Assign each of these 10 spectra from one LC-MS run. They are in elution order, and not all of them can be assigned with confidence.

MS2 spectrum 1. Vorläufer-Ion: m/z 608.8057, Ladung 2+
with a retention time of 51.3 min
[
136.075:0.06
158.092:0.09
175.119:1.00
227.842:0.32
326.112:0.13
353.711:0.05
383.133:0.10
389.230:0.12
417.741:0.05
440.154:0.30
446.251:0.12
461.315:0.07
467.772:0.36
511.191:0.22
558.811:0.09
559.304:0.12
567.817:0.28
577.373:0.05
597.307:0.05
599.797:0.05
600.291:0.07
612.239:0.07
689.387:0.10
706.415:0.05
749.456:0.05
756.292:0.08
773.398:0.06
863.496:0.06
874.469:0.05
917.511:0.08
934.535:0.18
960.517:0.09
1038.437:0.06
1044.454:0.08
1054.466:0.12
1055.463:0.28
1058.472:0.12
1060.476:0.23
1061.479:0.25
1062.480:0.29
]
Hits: {"(tmtpro)-RGSTAGGC(triox)R": "probable"}
Fragment annotation: 158.09: y1-NH3; 175.12: y1; 326.11: y2; 353.71: b4(2+); 383.13: y3; 389.23: b5(2+); 417.74: b6(2+); 440.15: y4; 446.25: b7(2+); 461.32: b1; 511.19: y5; 577.37: a3; 599.80: precursor-H2O(2+); 600.29: precursor-NH3(2+); 612.24: y6; 689.39: b4-NH3; 706.42: b4; 756.29: y8; 874.47: b7-NH3

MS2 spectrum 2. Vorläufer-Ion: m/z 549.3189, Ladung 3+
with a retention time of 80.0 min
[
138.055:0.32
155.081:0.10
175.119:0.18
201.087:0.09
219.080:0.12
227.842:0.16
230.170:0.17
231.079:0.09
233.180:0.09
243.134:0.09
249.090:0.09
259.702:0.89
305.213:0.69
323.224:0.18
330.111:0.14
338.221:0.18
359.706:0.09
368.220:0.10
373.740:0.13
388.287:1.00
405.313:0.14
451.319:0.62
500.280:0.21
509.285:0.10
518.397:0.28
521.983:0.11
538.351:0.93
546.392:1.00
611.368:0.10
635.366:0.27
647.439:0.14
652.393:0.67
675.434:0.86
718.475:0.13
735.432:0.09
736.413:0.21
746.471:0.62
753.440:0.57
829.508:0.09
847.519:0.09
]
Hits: {"K(tmtpro)LEAM(ox)TNSK(tmtpro)": "likely", "(tmtpro)-KLEAM(ox)TNSK(tmtpro)": "unlikely"}
The peaks do not settle the modification site.
Fragment annotation (first sequence): 201.09: internal EA; 219.08: internal AM(ox); 231.08: internal M(ox)T-H2O; 243.13: internal LE; 249.09: internal M(ox)T; 305.21: cleaved tag; 338.22: b3(2+); 368.22: y4-H2O(2+); 373.74: b4(2+); 405.31: a1; 451.32: y1; 518.40: a2; 538.35: y2; 546.39: b2; 635.37: y3-NH3; 647.44: a3; 652.39: y3; 675.43: b3; 718.48: a4; 735.43: y4-H2O; 736.41: y4-NH3; 746.47: b4; 753.44: y4; 829.51: b5-CH4SO

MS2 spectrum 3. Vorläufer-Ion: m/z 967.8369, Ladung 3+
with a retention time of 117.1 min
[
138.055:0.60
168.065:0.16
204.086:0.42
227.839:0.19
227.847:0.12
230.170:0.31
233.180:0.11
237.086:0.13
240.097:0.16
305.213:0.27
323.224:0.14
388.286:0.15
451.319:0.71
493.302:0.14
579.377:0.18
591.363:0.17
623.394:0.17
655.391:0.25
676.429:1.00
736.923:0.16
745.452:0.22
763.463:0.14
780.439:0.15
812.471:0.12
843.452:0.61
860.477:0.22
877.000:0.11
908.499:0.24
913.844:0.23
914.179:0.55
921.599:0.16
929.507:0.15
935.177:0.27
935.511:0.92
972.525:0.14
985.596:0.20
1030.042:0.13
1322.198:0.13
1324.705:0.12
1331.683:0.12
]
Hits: {"(tmtpro)-M(ox)K(tmtpro)TPVQYSQQQN(deam)S(ph)PQK(tmtpro)": "probable"}
Fragment annotation: 305.21: cleaved tag; 451.32: y1; 493.30: b3(2+); 579.38: y2; 591.36: b5(2+); 655.39: b6(2+); 676.43: y3; 736.92: b7(2+); 745.45: y4-H3PO4; 780.44: b8(2+); 860.48: y5-H3PO4; 908.50: b10(2+); 921.60: b3-CH4SO; 935.18: precursor-H3PO4(3+); 972.53: b11(2+); 985.60: b3; 1030.04: b12(2+); 1331.68: y9-H3PO4

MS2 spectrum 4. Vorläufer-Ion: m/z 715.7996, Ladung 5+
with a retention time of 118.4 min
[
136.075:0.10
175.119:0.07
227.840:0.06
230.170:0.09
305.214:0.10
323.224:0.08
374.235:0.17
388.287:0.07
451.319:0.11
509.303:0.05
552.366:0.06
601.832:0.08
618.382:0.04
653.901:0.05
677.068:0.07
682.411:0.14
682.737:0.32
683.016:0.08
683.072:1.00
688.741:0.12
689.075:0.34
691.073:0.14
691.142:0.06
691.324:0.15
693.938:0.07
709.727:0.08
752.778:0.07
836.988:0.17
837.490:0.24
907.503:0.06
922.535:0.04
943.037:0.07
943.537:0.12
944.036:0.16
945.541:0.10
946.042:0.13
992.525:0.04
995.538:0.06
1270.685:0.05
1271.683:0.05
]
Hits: {"(tmtpro)-TK(tmtpro)PTQAAGPSS(ph)PQK(tmtpro)PPTPEETK(tmtpro) via the M+1 peak": "likely", "(tmtpro)-TK(tmtpro)PTQAAGPS(ph)SPQK(tmtpro)PPTPEETK(tmtpro) via the M+1 peak": "unlikely", "(tmtpro)-TK(tmtpro)PTQAAGPSSPQK(tmtpro)PPT(ph)PEETK(tmtpro) via the M+1 peak": "unlikely"}
The peaks do not settle the modification site.
Fragment annotation (first sequence): 305.21: cleaved tag; 451.32: y1; 552.37: y2; 601.83: y8(2+); 618.38: b6(2+); 653.90: b7(2+); 682.41: b8(2+); 907.50: y5

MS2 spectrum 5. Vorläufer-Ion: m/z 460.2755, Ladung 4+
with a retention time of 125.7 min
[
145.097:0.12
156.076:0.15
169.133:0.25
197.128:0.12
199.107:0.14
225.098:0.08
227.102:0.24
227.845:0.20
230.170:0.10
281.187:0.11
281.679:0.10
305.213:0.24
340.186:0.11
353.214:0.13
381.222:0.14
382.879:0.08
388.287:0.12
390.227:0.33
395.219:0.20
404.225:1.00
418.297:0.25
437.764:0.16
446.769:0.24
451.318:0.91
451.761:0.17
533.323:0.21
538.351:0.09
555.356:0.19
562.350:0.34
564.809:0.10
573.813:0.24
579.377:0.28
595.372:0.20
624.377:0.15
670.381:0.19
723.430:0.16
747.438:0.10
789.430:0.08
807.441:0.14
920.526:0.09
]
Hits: {"(tmtpro)-IHN(deam)HLPEIQK(tmtpro)": "confident"}
Fragment annotation: 199.11: internal PE-CO; 227.10: internal PE; 281.68: y2-NH3(2+); 305.21: cleaved tag; 340.19: internal LPE; 382.88: b7(3+); 395.22: b4-H2O(2+); 404.23: b4(2+); 418.30: b1; 451.32: y1; 451.76: b5-H2O(2+); 555.36: b2; 562.35: y2-NH3; 564.81: b7-H2O(2+); 573.81: b7(2+); 579.38: y2; 670.38: b3; 789.43: b4-H2O; 807.44: b4; 920.53: b5

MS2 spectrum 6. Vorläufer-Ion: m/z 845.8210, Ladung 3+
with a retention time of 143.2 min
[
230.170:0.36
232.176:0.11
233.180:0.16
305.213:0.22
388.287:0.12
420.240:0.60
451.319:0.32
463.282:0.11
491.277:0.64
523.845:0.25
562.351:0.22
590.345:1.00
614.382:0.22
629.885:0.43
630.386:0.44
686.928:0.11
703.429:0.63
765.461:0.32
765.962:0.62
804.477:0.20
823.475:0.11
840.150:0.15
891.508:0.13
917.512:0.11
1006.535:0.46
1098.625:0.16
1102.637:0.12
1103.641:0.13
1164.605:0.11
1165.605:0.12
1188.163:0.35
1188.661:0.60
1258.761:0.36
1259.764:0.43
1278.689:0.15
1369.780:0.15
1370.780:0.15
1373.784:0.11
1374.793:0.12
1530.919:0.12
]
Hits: {"(tmtpro)-DAVITSN(deam)GTLPDK(tmtpro)YK(tmtpro)": "confident"}
Fragment annotation: 305.21: cleaved tag; 420.24: b1; 451.32: y1; 463.28: a2; 491.28: b2; 523.85: y3(2+); 562.35: a3; 590.35: b3; 614.38: y2; 629.89: y5(2+); 630.39: y5(2+) isotope; 703.43: b4; 765.46: y8(2+); 804.48: b5; 840.15: precursor-NH3(3+); 891.51: b6; 1006.54: b7; 1164.61: b9; 1165.61: b9 isotope; 1258.76: y5; 1259.76: y5 isotope

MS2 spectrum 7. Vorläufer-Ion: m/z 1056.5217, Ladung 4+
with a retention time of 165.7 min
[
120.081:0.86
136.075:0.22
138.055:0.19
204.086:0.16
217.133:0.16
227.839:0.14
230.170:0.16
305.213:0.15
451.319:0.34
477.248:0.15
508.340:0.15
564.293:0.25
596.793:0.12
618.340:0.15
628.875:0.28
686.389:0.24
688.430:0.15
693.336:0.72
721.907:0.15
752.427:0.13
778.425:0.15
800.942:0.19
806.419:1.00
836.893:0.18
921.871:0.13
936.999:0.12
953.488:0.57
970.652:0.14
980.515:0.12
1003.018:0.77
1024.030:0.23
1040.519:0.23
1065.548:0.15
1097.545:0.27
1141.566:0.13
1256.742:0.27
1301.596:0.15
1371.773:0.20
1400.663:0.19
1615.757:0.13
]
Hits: {"(tmtpro)-GSDELFSTC(cam)VTNGPFIM(ox)SSNSASAAN(deam)GNDSK(tmtpro)K(tmtpro)": "confident"}
Fragment annotation: 120.08: immonium F; 305.21: cleaved tag; 451.32: y1; 564.29: b3; 628.88: y6(2+); 686.39: y7(2+); 693.34: b4; 721.91: y8(2+); 778.43: a5; 800.94: y10(2+); 806.42: b5; 937.00: y13(2+); 953.49: b6; 970.65: y3; 980.52: y14(2+); 1024.03: y15(2+); 1040.52: b7; 1065.55: y16-CH4SO(2+); 1097.55: y16(2+); 1141.57: b8; 1256.74: y6; 1301.60: b9; 1371.77: y7; 1400.66: b10; 1615.76: b12

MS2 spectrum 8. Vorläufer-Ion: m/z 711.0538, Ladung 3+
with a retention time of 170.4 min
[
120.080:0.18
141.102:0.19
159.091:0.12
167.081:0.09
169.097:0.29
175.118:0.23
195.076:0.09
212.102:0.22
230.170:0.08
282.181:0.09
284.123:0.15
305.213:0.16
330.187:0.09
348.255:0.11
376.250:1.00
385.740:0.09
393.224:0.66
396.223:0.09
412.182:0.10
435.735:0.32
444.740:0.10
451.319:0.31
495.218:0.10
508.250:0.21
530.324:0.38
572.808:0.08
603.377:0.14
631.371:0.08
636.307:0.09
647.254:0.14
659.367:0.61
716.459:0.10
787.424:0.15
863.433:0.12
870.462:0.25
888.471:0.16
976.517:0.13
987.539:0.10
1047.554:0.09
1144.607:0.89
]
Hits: {"(tmtpro)-APGEQTVPALNLQN(deam)AFR": "confident"}
Fragment annotation: 120.08: immonium F; 141.10: internal PA-CO; 169.10: internal PA; 175.12: y1; 282.18: internal PAL; 284.12: internal PGE; 305.21: cleaved tag; 348.26: a1; 376.25: b1; 393.22: y3; 396.22: internal PALN; 412.18: internal PGEQ; 508.25: y4; 530.32: b3; 572.81: y10(2+); 631.37: a4; 636.31: y5; 659.37: b4; 787.42: b5; 863.43: y7; 870.46: b6-H2O; 888.47: b6; 976.52: y8; 987.54: b7; 1047.55: y9; 1144.61: y10

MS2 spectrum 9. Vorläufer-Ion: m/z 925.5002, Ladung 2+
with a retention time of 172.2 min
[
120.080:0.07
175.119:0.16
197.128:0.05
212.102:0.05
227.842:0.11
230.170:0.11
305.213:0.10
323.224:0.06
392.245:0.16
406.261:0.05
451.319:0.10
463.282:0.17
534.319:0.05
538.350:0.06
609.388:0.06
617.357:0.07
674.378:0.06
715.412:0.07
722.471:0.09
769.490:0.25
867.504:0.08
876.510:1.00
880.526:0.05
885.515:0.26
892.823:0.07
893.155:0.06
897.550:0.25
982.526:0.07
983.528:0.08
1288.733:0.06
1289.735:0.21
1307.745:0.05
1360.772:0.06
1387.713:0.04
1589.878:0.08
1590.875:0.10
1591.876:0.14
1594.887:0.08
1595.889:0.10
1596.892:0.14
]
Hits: {"(tmtpro)-SAPGGPAAS(ph)PSALLLR via the M+1 peak": "probable"}
Fragment annotation: 175.12: y1; 212.10: internal PGG; 305.21: cleaved tag; 392.25: b1; 463.28: b2; 617.36: b4; 674.38: b5; 769.49: y7; 982.53: b9-H3PO4; 983.53: b9-H3PO4 isotope; 1288.73: y14-H3PO4; 1289.74: y14-H3PO4 isotope

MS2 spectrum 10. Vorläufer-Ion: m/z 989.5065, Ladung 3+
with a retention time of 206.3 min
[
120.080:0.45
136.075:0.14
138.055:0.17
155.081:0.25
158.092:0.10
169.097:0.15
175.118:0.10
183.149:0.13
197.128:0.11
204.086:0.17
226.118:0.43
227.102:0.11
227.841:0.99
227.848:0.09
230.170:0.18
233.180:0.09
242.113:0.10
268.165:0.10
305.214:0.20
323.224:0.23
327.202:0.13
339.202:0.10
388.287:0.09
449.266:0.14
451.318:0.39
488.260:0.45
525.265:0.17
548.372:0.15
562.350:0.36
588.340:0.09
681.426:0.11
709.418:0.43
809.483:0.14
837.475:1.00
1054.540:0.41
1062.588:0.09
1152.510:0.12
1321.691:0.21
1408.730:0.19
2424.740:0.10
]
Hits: {"(tmtpro)-GSIFQPQLADVSPGLPAAQAQPS(ph)FR": "probable"}
Fragment annotation: 120.08: immonium F; 155.08: internal PG; 158.09: y1-NH3; 169.10: internal PA; 175.12: y1; 226.12: internal QP; 242.11: internal SPG; 268.17: internal PGL; 305.21: cleaved tag; 339.20: internal PQL; 449.27: b2; 488.26: y4-H3PO4; 525.27: internal PQLAD; 562.35: b3; 681.43: a4; 709.42: b4; 809.48: a5; 837.48: b5; 1054.54: y10-H3PO4; 1062.59: b7; 1152.51: y10; 1321.69: y13-H3PO4; 1408.73: y14-H3PO4

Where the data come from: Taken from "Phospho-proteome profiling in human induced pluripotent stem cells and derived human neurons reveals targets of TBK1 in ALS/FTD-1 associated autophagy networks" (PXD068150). The sample comes from Homo sapiens. The proteins underwent trypsin digestion. The method of fragmentation was HCD.